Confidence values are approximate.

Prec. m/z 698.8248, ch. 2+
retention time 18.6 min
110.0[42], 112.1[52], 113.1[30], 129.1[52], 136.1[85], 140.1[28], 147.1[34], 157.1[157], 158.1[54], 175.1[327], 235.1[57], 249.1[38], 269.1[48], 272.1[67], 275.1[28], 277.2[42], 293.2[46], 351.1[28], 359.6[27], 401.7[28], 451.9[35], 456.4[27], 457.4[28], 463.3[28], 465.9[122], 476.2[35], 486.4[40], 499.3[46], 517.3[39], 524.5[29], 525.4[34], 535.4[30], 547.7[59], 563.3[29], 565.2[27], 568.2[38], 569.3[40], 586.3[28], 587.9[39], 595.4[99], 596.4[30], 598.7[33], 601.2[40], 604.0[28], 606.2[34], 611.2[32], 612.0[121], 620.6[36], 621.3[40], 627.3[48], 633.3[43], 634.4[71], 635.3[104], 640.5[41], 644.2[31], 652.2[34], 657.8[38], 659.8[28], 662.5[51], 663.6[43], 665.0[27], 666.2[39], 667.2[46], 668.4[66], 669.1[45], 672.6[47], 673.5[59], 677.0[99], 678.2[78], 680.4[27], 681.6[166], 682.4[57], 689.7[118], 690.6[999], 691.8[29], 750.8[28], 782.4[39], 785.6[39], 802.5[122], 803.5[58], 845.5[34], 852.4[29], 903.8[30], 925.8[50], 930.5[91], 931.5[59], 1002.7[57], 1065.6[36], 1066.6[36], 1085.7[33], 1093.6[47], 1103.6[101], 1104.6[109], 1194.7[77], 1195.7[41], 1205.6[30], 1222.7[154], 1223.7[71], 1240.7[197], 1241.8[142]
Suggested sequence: RHTMFEQYER, probability 0.99
Modified residues: none; Formula: C60H89N19O18S; Monoisotopic mass: 1395.6354 Da; Precursor mass error: -0.2 ppm; Explained intensity: 34%; Backbone bonds with an ion: 7 of 9; Source protein: Uncharacterized protein (TGME49_222350, S8GJP0); Position in protein: 168-177; Species: Toxoplasma gondii; Residues the ladder does not order: T3-F5
Matched peaks:
m/z 129.1: a1
m/z 136.1: imm. Y
m/z 157.1: y1-H2O
m/z 175.1: y1
m/z 277.2: b2-NH3
m/z 465.9: b7++
m/z 595.4: y4
m/z 596.4: y4 iso1
m/z 612.0: b9++ or y9-H2O++
m/z 673.5: b5
m/z 689.7: precursor-H2O++
m/z 802.5: b6
m/z 803.5: b6 iso1
m/z 930.5: b7
m/z 931.5: b7 iso1
m/z 1093.6: b8
m/z 1103.6: y8
m/z 1205.6: b9-NH3
m/z 1222.7: b9
m/z 1223.7: b9 iso1
m/z 1240.7: y9
m/z 1241.8: y9 iso1

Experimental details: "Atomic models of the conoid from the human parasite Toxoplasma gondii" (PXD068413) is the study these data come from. Source species: Toxoplasma gondii. Digestion protease: trypsin. Spectrometer: Orbitrap Eclipse. MS2 resolution: low (0.5 m/z tolerance).